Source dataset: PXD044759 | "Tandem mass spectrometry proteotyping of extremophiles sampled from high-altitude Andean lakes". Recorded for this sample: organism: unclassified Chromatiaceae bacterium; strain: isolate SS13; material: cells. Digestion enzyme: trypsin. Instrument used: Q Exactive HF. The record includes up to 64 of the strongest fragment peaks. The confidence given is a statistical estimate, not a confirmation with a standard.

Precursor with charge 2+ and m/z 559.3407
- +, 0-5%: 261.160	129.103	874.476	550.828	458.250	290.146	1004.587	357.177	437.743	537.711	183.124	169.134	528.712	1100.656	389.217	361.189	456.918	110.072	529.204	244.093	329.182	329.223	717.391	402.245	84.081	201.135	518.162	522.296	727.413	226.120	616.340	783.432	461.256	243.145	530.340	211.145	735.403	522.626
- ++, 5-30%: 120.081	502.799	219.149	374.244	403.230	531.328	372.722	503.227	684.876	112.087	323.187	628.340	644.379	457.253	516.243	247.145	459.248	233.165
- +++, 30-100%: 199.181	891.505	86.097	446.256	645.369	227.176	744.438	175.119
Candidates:
  LIFVNKLDR - 65%
  IIFVNKLDR - 30%
Assignments under the best match: 199.181: a(2); 891.505: y(7); 86.097: immonium L/I; 446.256: y(7) 2+; 645.369: y(5); 227.176: b(2); 744.438: y(6); 175.119: y(1); 120.081: immonium F; 502.799: y(8) 2+; 219.149: int. FV-CO; 374.244: b(3); 403.230: y(3); 531.328: y(4); 372.722: y(6) 2+; 112.087: immonium R-NH3; 323.187: y(5) 2+; 628.340: y(5)-NH3; 247.145: int. FV; 233.165: int. IF-CO; 261.160: int. IF; 874.476: y(7)-NH3; 550.828: precursor-NH3 2+; 290.146: y(2); 1004.587: y(8); 437.743: y(7)-NH3 2+; 361.189: int. FVN; 84.081: immonium K-NH3; 727.413: y(6)-NH3; 243.145: int. NK